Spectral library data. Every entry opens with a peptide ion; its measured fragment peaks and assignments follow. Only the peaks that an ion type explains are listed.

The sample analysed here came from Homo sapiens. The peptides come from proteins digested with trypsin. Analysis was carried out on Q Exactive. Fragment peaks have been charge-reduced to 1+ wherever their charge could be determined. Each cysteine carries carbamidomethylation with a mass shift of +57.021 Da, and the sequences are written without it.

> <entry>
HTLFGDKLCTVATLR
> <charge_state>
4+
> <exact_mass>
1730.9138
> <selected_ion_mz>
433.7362
	120.081: I = 0.81 <F immonium>
	133.043: I = 0.04 <C(cam) immonium>
	158.093: I = 0.08 <y1-NH3>
	173.092: I = 0.04 <internal AT>
	173.129: I = 0.04 <internal TV-CO>
	175.119: I = 0.31 <y1>
	183.114: I = 0.02 <internal TV-H2O>
	187.144: I = 0.04 <internal TL-CO>
	201.124: I = 0.03 <internal TV>
	215.140: I = 0.03 <internal TL>
	239.114: I = 0.34 <b2>
	271.176: I = 0.12 <y2-NH3>
	288.204: I = 0.08 <y2>
	352.197: I = 0.18 <b3>
	389.250: I = 0.22 <y3>
	442.275: I = 0.08 <y4-H2O>
	447.746: I = 0.03 <b8-H2O 2+>
	460.288: I = 1.00 <y4>
	536.768: I = 0.03 <b9 2+>
	556.289: I = 0.03 <b5>
	559.355: I = 0.05 <y5>
	671.317: I = 0.10 <b6>
	799.410: I = 0.02 <b7>
	820.434: I = 0.02 <y7>
$$$$
Match confidence: 99%

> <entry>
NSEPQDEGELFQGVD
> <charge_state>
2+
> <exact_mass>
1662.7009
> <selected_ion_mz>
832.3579
	120.081: I = 1.00 <F immonium>
	134.045: I = 0.08 <y1>
	185.055: I = 0.15 <b2-NH3>
	202.082: I = 0.38 <b2>
	233.114: I = 0.14 <y2>
	313.114: I = 0.15 <b3-H2O>
	314.099: I = 0.12 <b3-NH3>
	331.124: I = 0.25 <b3>
	400.180: I = 0.20 <y4-H2O>
	418.195: I = 0.16 <y4>
	565.263: I = 0.05 <y5>
	986.373: I = 0.12 <b9>
	1082.437: I = 0.13 <b10-NH3>
	1099.457: I = 0.22 <b10>
$$$$
Match confidence: 99%